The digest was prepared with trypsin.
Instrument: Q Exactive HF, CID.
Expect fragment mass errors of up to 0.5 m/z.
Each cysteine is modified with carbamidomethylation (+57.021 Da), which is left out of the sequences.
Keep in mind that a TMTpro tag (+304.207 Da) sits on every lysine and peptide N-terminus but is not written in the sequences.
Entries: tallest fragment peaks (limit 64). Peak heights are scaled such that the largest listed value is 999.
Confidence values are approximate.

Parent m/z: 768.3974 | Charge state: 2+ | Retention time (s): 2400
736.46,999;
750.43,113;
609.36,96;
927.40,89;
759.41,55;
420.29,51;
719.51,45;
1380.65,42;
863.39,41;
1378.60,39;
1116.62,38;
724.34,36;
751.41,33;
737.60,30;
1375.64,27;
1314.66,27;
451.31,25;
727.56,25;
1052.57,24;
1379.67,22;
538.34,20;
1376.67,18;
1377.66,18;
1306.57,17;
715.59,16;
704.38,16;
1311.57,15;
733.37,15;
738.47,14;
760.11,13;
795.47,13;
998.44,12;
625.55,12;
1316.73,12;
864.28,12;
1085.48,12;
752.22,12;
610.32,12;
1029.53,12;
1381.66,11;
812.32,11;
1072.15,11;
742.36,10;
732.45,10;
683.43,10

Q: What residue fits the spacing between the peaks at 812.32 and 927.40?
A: The gap comes to 115.08. The residue that fits is aspartate (D), residue mass 115.03.

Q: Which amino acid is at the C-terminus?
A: It is lysine (K).

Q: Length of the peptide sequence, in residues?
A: 9 residues in total.

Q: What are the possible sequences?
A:
* DSSM(ox)ADASK - firm, 99%

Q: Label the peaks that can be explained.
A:
451.31 → y1
538.34 → y2
609.36 → y3
1116.62 → y8
420.29 → b1
812.32 → b5
927.40 → b6
998.44 → b7
1085.48 → b8
759.41 → parent-H2O++
610.32 → y3 13C